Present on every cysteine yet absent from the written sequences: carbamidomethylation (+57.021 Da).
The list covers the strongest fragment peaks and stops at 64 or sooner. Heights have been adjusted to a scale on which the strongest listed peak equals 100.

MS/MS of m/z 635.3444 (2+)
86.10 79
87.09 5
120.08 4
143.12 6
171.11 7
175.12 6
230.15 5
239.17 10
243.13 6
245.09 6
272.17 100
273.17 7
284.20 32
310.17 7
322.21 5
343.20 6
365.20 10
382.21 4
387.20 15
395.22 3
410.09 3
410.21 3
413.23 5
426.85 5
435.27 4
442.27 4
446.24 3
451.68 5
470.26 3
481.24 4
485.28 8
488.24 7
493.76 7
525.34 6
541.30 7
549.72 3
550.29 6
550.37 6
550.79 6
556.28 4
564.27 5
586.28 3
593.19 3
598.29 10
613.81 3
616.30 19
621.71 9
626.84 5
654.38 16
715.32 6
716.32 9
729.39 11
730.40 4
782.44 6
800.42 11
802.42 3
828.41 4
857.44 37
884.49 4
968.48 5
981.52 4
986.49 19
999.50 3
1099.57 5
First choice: none found

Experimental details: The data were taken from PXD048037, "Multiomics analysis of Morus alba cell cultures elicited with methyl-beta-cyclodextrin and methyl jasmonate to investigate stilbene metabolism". Organism of origin: Morus alba. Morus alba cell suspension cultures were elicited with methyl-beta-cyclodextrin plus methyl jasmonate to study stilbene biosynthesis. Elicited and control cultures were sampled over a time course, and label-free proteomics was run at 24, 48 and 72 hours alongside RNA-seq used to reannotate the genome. Enzymatic digestion was performed using trypsin. Peptides were fragmented with CID and the spectra were recorded on 6550 iFunnel Q-TOF LC/MS.